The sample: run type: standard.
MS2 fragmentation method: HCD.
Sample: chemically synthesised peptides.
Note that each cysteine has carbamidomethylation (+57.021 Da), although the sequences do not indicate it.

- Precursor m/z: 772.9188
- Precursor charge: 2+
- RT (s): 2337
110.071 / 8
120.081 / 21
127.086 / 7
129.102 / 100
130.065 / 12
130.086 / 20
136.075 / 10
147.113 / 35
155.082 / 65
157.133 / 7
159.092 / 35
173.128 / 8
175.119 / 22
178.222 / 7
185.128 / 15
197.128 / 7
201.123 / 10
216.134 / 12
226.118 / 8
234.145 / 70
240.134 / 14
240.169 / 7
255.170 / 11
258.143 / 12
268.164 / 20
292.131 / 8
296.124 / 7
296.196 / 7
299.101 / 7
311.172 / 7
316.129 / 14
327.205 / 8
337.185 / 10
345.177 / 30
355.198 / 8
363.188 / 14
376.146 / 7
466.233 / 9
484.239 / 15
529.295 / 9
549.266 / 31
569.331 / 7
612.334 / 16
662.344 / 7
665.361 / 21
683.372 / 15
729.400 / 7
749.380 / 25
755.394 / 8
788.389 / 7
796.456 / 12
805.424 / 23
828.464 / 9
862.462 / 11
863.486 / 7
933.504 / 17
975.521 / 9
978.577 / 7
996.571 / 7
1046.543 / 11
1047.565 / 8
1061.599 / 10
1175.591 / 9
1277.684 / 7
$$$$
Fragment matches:
ion	m/z
y(1)-18	129.10
y(2)	234.15
b(2)	155.08
immonium W	159.09
y(1)	147.11
y(4)	549.27
y(3)-18	345.18
y(6)	749.38
b(7)-18	665.36
y(1)-17	130.09
b(3)	268.16
y(8)	933.50
b(6)	612.33
internal-AI	185.13
b(7)	683.37
b(5)	484.24
internal-EK-18	240.13
y(3)	363.19
internal-WE	316.13
y(2)-18	216.13
b(8)	796.46
internal-EK	258.14
y(7)	862.46
y(9)	1061.60
b(4)-18	337.19
internal-LS	201.12
b(5)-18	466.23
internal-LS-28	173.13
a(4)	327.21
b(4)	355.20
internal-AI-28	157.13
y(11)	1277.68
a(2)	127.09
a(3)	240.17
b(10)	996.57
y(5)	662.34
Candidate: PGLSEKAISIWESK
Chance of being right: 99%
Molecular formula: C70H113N17O22; Calculated monoisotopic mass: 1543.8246 Da; Order not fixed by the main ion series: P1-G2